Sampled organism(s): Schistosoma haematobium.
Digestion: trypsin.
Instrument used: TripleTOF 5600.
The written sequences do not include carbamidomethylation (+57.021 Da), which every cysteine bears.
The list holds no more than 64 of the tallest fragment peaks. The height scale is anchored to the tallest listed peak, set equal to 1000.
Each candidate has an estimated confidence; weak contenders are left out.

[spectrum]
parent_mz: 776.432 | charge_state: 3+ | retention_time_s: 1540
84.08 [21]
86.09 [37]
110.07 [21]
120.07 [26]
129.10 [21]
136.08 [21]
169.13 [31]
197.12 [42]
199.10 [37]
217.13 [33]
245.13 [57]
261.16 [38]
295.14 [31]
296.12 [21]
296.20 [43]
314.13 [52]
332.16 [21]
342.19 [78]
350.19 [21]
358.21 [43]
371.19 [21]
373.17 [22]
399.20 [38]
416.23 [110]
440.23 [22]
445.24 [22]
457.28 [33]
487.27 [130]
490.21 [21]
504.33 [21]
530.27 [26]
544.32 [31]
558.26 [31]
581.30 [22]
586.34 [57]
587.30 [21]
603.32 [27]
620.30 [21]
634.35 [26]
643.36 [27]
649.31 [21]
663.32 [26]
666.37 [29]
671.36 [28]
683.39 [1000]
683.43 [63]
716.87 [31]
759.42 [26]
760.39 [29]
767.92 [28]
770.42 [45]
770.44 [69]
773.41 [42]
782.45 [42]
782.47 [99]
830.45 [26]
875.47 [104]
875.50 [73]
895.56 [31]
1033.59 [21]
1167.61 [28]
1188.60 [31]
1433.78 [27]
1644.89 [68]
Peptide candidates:
  VKYGGQEIPESPFLVPVAPSGR, probability 90%
Modified residues: none | Formula: C107H167N27O31 | Matched intensity: 57% | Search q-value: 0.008 | Precursor neutral mass: 2326.274 Da
What each peak is: 416.23 -> y4, 487.27 -> y5, 586.34 -> y6, 683.39 -> y7, 342.19 -> y7^2, 782.45 -> y8, 895.56 -> y9, 875.47 -> b8, 1188.60 -> b11, 716.87 -> b13^2, 773.41 -> b14^2, 1644.89 -> b15, 399.20 -> y4-NH3, 666.37 -> y7-NH3, 770.42 -> precursor-H2O^3, 296.20 -> internal VPV, 332.16 -> internal SPF, 371.19 -> internal QEI, 136.08 -> imm(Y)